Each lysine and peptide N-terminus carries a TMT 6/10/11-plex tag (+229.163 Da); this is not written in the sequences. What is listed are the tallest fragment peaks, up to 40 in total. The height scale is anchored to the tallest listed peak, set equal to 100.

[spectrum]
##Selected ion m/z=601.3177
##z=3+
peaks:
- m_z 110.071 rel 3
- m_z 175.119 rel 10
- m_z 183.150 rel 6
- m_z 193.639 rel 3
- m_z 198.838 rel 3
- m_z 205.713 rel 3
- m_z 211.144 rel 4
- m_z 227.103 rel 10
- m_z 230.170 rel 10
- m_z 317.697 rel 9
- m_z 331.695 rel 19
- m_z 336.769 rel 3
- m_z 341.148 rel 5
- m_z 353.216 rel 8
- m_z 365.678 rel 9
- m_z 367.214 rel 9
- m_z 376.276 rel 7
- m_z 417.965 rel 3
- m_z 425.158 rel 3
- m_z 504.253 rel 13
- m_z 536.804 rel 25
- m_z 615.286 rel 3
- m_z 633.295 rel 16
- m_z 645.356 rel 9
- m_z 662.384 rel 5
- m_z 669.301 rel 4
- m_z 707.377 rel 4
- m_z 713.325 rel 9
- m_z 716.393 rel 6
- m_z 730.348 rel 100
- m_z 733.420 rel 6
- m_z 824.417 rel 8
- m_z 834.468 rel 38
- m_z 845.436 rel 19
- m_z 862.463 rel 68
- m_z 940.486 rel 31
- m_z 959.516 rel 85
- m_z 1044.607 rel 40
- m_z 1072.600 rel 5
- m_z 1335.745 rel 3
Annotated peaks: 175.119 [y1] | 504.253 [y4] | 633.295 [y5] | 730.348 [y6] | 365.678 [y6^2] | 940.486 [y8] | 193.639 [b1^2] | 662.384 [b3] | 331.695 [b3^2] | 733.420 [b4] | 367.214 [b4^2] | 862.463 [b5] | 959.516 [b6] | 1072.600 [b7] | 536.804 [b7^2] | 615.286 [y5-H2O] | 713.325 [y6-NH3] | 645.356 [b3-NH3] | 716.393 [b4-NH3] | 845.436 [b5-NH3] | 834.468 [a5] | 1044.607 [a7] | 183.150 [int. PL-CO] | 211.144 [int. PL] | 227.103 [int. EP] | 341.148 [int. PEN] | 230.170 [intact tag]
Best hit: RFEAEPLPENTNR (confidence 99%)
Mods: only the fixed ones
Mass error: -0.5 ppm
Intensity explained: 90%
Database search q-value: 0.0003
Measured neutral mass: 1800.931 Da
Stretches of unproven order: F2-E3, N10-N12

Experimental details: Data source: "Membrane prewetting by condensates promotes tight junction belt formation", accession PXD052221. The sample originates from Canis lupus familiaris. Conditions of this sample: strain: MDCK-II. The proteins were cleaved with trypsin. Which instrument? Orbitrap Fusion Lumos.